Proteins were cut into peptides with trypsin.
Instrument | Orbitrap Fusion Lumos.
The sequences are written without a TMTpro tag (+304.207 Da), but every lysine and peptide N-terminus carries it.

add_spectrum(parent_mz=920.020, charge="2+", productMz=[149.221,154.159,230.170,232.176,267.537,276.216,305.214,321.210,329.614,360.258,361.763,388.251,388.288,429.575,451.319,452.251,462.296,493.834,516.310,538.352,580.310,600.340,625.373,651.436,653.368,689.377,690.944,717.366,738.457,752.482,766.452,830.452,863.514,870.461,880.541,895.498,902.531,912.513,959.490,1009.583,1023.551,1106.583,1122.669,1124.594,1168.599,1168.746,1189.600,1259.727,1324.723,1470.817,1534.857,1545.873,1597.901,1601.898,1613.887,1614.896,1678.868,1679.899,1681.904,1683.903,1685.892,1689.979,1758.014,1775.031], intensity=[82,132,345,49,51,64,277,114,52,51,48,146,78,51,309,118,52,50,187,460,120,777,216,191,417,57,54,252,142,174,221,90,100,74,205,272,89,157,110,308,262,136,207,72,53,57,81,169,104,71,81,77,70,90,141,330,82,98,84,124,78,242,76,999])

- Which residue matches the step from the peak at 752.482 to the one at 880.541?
  The separation is 128.059, consistent with glutamine (Q) at residue mass 128.059.

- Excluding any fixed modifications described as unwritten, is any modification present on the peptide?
  Yes, it has oxidation on M1.

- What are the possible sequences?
  M[Oxidation]QHLEQTLSK
Match confidence: almost certain

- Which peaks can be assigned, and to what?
  - y1, 451.319
- y2, 538.352
- y3, 651.436
- y4, 752.482
- y5, 880.541
- y6, 1009.583
- y7, 1122.669
- y8, 1259.727
- b1, 452.251
- b2, 580.310
- b3, 717.366
- b4, 830.452
- b5, 959.490
- y5-NH3, 863.514
- b2-CH4SO, 516.310
- b3-CH4SO, 653.368
- b4-CH4SO, 766.452
- b5-CH4SO, 895.498
- b6-CH4SO, 1023.551
- b7-CH4SO, 1124.594
- b9-CH4SO, 1324.723
- a3, 689.377
- intact tag, 305.214